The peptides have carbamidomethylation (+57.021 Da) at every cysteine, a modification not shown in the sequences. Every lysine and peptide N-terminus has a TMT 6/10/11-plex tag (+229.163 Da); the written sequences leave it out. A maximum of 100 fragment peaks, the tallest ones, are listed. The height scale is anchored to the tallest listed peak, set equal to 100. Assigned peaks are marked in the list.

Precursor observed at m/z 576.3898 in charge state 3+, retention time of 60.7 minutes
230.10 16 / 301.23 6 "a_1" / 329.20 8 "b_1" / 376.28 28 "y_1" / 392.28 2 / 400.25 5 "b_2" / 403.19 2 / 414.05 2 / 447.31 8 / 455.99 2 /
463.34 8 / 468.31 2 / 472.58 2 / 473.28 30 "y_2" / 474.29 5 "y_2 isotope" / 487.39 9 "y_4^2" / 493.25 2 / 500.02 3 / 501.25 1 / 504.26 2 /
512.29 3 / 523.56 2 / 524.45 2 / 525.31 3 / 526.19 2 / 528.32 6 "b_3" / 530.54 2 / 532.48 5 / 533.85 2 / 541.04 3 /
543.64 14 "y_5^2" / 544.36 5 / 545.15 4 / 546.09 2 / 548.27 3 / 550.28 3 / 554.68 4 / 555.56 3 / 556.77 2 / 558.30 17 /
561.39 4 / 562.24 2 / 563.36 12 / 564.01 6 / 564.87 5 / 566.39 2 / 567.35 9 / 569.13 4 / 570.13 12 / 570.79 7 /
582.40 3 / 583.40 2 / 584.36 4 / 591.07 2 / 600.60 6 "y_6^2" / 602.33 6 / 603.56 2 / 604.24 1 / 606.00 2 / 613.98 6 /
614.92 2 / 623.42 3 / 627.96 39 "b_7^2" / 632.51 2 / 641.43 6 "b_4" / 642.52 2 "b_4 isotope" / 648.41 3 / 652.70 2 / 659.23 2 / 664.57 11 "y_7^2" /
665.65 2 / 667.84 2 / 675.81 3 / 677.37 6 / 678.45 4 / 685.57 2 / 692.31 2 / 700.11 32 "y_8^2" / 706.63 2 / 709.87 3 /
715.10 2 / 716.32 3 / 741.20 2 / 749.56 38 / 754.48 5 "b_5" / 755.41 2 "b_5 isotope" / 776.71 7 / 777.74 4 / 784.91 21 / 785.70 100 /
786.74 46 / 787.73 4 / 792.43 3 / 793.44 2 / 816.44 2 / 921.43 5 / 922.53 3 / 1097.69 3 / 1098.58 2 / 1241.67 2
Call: VAQILKE(me)PK
Estimated confidence: moderate, 75%
Also possible: anything else (very low, 25%)

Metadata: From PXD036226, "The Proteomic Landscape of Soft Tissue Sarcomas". Sample origin: Homo sapiens. Recorded for this sample: material: formalin-fixed paraffin-embedded tumour tissue; clinical group: soft tissue sarcoma; mixed: 10 sarcoma patient samples plus pooled reference; fraction: high-pH fraction 05. The enzyme used for digestion was trypsin. The peptide ions were fragmented by CID; the mass spectrometer was Orbitrap Fusion Lumos. Fragment masses are of low resolution, good to about 0.5 m/z.